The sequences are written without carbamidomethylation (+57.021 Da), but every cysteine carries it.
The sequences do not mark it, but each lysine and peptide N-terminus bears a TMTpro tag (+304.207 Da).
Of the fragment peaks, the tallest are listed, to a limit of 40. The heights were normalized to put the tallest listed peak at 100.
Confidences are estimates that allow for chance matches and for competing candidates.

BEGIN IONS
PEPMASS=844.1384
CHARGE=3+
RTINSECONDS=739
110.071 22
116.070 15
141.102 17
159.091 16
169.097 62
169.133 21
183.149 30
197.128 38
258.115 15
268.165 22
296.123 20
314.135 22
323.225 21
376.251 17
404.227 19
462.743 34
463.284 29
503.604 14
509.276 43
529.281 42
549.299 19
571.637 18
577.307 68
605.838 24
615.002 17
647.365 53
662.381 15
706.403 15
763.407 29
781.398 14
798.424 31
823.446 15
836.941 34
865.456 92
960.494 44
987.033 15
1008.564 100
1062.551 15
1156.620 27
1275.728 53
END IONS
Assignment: ASPSPTDPVVPAVPIGPPPAGFR (confidence 0.90)
Theoretical neutral mass: 2529.3916 Da | Mass error: +0.7 ppm | Explained intensity: 35% | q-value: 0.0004 | Taxon: Homo sapiens | Observed mass: 2529.393 Da
Matched peaks: {"int VPA": 268.165, "int PTD-H2O": 296.123, "int PTD": 314.135, "b1": 376.251, "b2": 463.284, "b4": 647.365, "y8-NH3": 781.398, "y8": 798.424, "b7": 960.494, "y10": 1008.564, "b9": 1156.620, "y13": 1275.728}

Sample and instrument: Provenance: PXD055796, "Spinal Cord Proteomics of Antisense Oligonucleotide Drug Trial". The sample was obtained from Homo sapiens. Sample details: run type: fraction series; material: spinal cord tissue; extract: high-pH reversed-phase peptide fraction; fraction: 05. Peptides were produced with trypsin as the protease. Instrument used: Orbitrap Astral. Fragmentation used: HCD.